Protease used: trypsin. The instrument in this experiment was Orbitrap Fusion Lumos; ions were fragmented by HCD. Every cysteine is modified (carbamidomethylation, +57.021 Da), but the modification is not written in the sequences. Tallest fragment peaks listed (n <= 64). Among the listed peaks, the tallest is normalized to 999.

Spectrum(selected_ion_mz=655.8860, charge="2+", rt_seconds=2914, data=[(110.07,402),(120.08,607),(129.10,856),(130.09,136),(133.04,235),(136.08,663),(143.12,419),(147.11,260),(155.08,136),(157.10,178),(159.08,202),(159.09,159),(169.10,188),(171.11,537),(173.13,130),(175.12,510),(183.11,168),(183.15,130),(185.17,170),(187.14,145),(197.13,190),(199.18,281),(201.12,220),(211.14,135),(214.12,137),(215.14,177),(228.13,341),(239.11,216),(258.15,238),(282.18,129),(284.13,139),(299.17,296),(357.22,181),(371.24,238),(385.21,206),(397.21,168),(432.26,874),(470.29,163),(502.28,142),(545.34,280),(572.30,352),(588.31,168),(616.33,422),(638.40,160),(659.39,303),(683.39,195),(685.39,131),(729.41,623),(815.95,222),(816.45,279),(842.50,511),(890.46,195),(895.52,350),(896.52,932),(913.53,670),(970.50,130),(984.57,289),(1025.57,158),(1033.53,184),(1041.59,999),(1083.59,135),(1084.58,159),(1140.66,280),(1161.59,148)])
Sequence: VAVGAALLNMPVR
How sure: 99%
Mods: none; Monoisotopic mass: 1309.7540 Da; Mass error: +2.6 ppm; Share of listed intensity explained: 33%; Bonds covered: 10 of 12; Residues the ladder does not order: V1-A2, P11-V12
Peak annotations: 143.12: a2+, 171.11: b2+, 175.12: y1+, 228.13: internal AVG, 299.17: internal AVGA, 371.24: y3+, 502.28: y4+, 616.33: y5+, 729.41: y6+, 842.50: y7+, 913.53: y8+, 984.57: y9+, 1041.59: y10+, 1140.66: y11+
Looks chimeric with: LKDLPAITLDGHQVEVCANIGTVR (4+, m/z 655.61): 357.22: b3+, 432.26: y4+, 545.34: y5+, 659.39: y6+, 890.46: y8+